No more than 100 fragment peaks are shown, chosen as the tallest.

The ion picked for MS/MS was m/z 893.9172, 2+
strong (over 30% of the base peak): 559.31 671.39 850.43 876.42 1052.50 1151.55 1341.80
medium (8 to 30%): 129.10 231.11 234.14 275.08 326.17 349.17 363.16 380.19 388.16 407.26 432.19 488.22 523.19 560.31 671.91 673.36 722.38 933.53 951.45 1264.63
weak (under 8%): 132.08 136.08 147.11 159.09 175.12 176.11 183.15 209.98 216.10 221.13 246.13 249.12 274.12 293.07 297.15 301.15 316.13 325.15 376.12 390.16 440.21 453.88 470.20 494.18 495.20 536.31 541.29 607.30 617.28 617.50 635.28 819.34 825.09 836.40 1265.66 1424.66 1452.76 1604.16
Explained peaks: 147.11 is y1 +K; 234.14 is y2 +S; 349.17 is y3 +D; 559.31 is y5 +PI; 673.36 is y6 +N; 951.45 is y8 +DY; 1052.50 is y9 +T; 1151.55 is y10 +V; 1264.63 is y11 +I; 1424.66 is y12 +C[Carbamidomethyl]; 249.12 is b2 +FT; 363.16 is b3 +N; 523.19 is b4 +C[Carbamidomethyl]; 836.40 is b7 +IVT; 129.10 is y1-H2O; 541.29 is y5-H2O; 231.11 is b2-H2O; 221.13 is a2; 326.17 is int. PID; 388.16 is int. NC[Carbamidomethyl]I; 440.21 is int. NPID; 494.18 is int. TDYN; 136.08 is imm. Y
Putative IDs:
#1 FTNC[Carbamidomethyl]IVTDYNPIDSK, probability 99%
Modified residues: carbamidomethylation on C4 | Calculated mass: 1785.8244 Da | Bonds covered: 11 of 14 | Taxon: Saccharomyces cerevisiae

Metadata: Taxonomy: Saccharomyces cerevisiae. The sample: strain: S288c (ATCC 204508); material: tryptic digest of whole cells with spiked-in protein digests; spike-in mixture: sample 1. The proteins had been digested by trypsin. Fragment spectra were generated by HCD and measured on Q Exactive.